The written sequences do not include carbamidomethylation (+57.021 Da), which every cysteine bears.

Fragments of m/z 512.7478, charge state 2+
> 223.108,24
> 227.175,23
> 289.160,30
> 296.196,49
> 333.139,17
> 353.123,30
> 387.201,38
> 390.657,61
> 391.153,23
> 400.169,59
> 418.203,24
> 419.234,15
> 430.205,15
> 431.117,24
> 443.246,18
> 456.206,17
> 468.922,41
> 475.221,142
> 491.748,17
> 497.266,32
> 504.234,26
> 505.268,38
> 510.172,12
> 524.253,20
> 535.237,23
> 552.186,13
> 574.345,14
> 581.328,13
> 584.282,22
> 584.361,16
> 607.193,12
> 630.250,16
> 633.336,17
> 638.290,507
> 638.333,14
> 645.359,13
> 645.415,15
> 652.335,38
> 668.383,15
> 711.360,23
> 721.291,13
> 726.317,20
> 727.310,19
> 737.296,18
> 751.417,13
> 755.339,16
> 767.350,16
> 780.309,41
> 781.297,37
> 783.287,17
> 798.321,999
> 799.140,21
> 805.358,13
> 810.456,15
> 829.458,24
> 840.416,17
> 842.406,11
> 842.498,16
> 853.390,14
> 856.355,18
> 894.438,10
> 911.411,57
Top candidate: LICYGENR, probability 0.99
Calculated monoisotopic mass: 1023.4808 Da | Explained intensity: 68% | Bond coverage: 6 of 7 | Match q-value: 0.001 | Source protein: Biotin carboxylase (accC, Q8X9B6) | Protein's organism: Escherichia coli | Measured neutral mass: 1023.481 Da | Stretches of unproven order: N7-R8
Peak identities:
227.175	b2
289.160	y2
387.201	b3
390.657	y6-H2O 2+
391.153	y6-NH3 2+
418.203	y3
456.206	y7 2+
475.221	y4
504.234	precursor-NH3 2+
638.290	y5
780.309	y6-H2O
781.297	y6-NH3
798.321	y6
911.411	y7

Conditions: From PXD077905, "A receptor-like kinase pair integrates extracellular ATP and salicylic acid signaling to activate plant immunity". Sampled organism(s): Escherichia coli. The proteins had been digested by trypsin. The measurements were made on timsTOF Pro 2.